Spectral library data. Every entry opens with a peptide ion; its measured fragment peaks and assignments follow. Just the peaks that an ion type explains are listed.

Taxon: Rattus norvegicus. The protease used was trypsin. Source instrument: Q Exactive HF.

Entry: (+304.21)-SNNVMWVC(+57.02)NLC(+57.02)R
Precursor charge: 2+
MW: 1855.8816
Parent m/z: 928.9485
         M/Z    Intensity   Annotation
     158.092           27       y1-NH3
     159.092           50        imm W
     175.119          135           y1
     305.215           68  cleaved tag
     318.123           33       y2-NH3
     335.150           18           y2
     392.247           46           b1
     506.290           22           b2
     545.251           24       y4-NH3
     562.277           24           y4
     620.332           93           b3
     691.406           49           a4
     705.282           25       y5-NH3
     719.402          123           b4
     722.308           68           y5
     821.376           68           y6
     850.442          173           b5
     919.942           24 parent-H2O 2+
    1007.456          101           y7
    1008.529           18           a6
    1036.520           73           b6
    1138.496          143           y8
    1237.566           67           y9
    1334.580           24      y10-NH3
    1351.607           62          y10
    1448.625           21      y11-NH3
    1465.652           86          y11
    1856.889         1000       parent
Conf.: high, 99%

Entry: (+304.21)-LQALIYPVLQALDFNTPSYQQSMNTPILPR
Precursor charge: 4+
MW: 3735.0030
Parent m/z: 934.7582
         M/Z    Intensity   Annotation
     120.081           80        imm F
     136.076          330        imm Y
     169.134          102 PV-CO internal
     175.119           62           y1
     183.149           20 PI-CO internal
     185.092           27  PS internal
     197.129          121  PV internal
     200.103           25  QA internal
     211.144           26  PI internal
     216.098           51  NT internal
     242.150           43  LQ internal
     255.145           29       y2-NH3
     272.172          246           y2
     292.129           19  YQ internal
     300.156           19 ALD internal
     310.213           72 PVL internal
     313.187           45 QAL internal
     360.192           50 YPV internal
     363.166           18 FNT internal
     385.256           93           y3
     418.299           67           b1
     428.214           18 QALD internal
     438.272           97 PVLQ internal
     473.276           19 IYPV internal
     476.214           46 PSYQ internal
     478.194           22 DFNT internal
     509.309           66 PVLQA internal
     546.358           95           b2
     595.393          332           y5
     604.273           37 PSYQQ internal
     617.395          412           b3
     622.393           25 PVLQAL internal
     691.306           17 PSYQQS internal
     696.441          104           y6
     702.484           36           a4
     730.479          817           b4
     793.461           15       y7-NH3
     810.484          175           y7
     815.568           30           a5
     843.563         1000           b5
     941.525          123           y8
     978.631           47           a6
    1006.627          786           b6
    1011.537           16       y9-NH3
    1028.556          292           y9
    1103.673           41           b7
    1138.598           67      y10-H2O
    1156.615          200          y10
    1202.749          124           b8
    1266.664           17      y11-H2O
    1267.650           50       y22 2+
    1284.674          139          y11
    1315.831           56           b9
    1429.717           19      y12-H2O
    1447.737           62          y12
    1514.928          121          b11
    1534.767           49          y13
    1613.807           37      y14-H2O
    1631.822          394          y14
    1714.852           21      y15-H2O
    1732.873           41          y15
    1846.908           25          y16
Conf.: high, 99%